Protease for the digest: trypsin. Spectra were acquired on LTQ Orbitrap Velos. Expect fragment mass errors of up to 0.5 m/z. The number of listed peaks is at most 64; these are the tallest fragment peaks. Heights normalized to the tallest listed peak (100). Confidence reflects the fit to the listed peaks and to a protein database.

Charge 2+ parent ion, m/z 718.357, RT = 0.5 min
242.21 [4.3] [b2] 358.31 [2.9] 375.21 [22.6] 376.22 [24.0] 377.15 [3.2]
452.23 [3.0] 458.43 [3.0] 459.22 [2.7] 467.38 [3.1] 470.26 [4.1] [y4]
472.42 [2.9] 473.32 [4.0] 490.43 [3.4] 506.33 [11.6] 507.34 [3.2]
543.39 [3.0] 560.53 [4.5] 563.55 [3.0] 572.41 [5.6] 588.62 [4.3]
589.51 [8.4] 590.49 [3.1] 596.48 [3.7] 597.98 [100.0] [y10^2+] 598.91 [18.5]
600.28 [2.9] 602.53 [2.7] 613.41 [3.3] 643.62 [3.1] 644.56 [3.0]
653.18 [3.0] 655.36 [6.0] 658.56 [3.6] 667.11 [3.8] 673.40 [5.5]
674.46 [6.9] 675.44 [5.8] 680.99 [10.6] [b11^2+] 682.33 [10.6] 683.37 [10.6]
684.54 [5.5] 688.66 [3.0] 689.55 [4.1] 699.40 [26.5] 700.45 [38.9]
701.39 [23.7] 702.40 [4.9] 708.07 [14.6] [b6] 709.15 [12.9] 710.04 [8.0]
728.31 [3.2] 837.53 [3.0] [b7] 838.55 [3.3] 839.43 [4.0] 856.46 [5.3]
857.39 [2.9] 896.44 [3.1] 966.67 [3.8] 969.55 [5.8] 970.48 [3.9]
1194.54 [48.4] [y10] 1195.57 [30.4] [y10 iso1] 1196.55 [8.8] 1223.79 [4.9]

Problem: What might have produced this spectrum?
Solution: LKPQIQEEEQHG, probability 99%

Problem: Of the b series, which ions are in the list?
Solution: b2, b6, b7 and b11.

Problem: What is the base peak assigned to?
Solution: The peak at m/z 597.98 belongs to y10^2+, i.e. the last 10 residues (PQIQEEEQHG), charge 2+.

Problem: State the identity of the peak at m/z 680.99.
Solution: The signal at m/z 680.99 is annotated b11^2+: the first 11 residues (LKPQIQEEEQH), charge 2+.